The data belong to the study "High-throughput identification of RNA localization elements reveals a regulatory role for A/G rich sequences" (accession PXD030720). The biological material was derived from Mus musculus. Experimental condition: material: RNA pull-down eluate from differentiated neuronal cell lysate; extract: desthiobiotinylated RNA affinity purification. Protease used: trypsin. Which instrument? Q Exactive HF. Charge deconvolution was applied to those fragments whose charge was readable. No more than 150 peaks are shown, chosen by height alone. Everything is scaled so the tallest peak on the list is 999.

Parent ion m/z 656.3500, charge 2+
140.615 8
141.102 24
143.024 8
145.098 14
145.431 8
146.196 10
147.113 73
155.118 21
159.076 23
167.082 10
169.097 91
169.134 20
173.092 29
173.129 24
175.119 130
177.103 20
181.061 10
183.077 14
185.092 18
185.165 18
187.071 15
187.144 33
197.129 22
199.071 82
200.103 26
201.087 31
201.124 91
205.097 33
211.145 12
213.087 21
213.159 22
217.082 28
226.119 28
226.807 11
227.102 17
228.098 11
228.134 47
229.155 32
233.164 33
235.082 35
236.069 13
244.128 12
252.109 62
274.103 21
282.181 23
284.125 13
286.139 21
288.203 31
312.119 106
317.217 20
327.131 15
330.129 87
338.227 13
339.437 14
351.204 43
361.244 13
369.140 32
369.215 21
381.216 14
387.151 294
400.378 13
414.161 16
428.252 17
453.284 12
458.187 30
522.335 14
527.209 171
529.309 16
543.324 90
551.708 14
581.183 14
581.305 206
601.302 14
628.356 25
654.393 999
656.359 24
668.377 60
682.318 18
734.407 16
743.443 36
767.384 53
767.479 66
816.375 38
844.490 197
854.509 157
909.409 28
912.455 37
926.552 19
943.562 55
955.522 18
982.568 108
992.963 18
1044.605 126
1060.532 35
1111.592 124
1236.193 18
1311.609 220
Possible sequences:
1) [Acetyl]-ASEGASIPSPVVR: 0.99
PTMs: acetylation on the N-terminus | Formula: C56H94N16O20 | Calculated mass: 1310.6830 Da | Backbone bonds with an ion: 7 of 12 | Observed mass: 1310.685 Da
Annotated peaks: 654.393 y6, 387.151 b4, 527.209 b6-H2O, 854.509 y8, 175.119 y1, 982.568 y10, 312.119 b3-H2O, 201.124 internal SI, 330.129 b3, 199.071 internal SE-H2O, 767.479 y7, 369.140 b4-H2O, 201.087 b2, 458.187 b5, 173.092 a2, 217.082 internal SE, 173.129 internal SI-CO, 159.076 internal AS, 197.129 internal PV, 274.103 internal SEG, 369.215 internal ASIP, 169.134 internal PV-CO, 185.092 internal PS, 187.071 internal EG, 183.077 b2-H2O, 453.284 y4-NH3, 211.145 internal IP, 167.082 internal PS-H2O